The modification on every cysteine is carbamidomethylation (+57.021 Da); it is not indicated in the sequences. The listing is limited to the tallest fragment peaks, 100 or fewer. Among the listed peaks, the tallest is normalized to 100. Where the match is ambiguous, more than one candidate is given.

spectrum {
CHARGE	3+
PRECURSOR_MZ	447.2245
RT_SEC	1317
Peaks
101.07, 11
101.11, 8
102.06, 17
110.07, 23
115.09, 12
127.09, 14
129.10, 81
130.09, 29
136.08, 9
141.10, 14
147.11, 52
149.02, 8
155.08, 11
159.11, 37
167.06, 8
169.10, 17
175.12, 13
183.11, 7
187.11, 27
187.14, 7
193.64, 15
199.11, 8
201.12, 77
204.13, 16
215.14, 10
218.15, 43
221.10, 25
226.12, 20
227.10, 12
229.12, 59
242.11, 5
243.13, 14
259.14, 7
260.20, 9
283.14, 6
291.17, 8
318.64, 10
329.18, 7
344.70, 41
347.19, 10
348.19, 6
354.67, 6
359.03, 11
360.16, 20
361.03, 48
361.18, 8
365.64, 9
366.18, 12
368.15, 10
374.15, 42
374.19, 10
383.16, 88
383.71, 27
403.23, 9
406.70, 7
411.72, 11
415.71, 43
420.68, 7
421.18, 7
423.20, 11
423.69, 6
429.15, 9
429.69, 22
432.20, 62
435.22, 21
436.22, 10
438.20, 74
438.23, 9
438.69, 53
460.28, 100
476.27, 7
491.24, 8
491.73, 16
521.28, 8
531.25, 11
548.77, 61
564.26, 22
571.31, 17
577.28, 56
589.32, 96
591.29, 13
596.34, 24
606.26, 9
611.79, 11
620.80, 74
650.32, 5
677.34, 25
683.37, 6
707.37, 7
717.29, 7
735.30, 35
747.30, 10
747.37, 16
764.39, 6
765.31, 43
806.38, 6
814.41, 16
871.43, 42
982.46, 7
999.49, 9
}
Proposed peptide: VSGPQGHLESGSGK, 0.99
Mods: none
Formula: C55H90N18O21
Precursor mass error: -0.8 ppm
Neutral mass: 1338.652 Da
Assigned peaks: 101.07 -> immonium Q; 101.11 -> immonium K; 102.06 -> immonium E; 110.07 -> immonium H; 129.10 -> y1-H2O; 130.09 -> y1-NH3; 147.11 -> y1; 159.11 -> a2; 169.10 -> b2-H2O; 187.11 -> b2; 204.13 -> y2; 226.12 -> b3-H2O; 242.11 -> SGP internal; 283.14 -> GPQ internal; 291.17 -> y3; 348.19 -> y4; 366.18 -> y11+++; 435.22 -> y5; 436.22 -> y9++; 491.24 -> y10-H2O++; 491.73 -> y10-NH3++; 548.77 -> y11++; 564.26 -> y6; 577.28 -> y12++; 611.79 -> y13-H2O++; 620.80 -> y13++; 677.34 -> y7; 814.41 -> y8; 871.43 -> y9; 982.46 -> y10-NH3; 999.49 -> y10

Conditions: Origin (species): Homo sapiens. The technique used to fragment the peptides was HCD.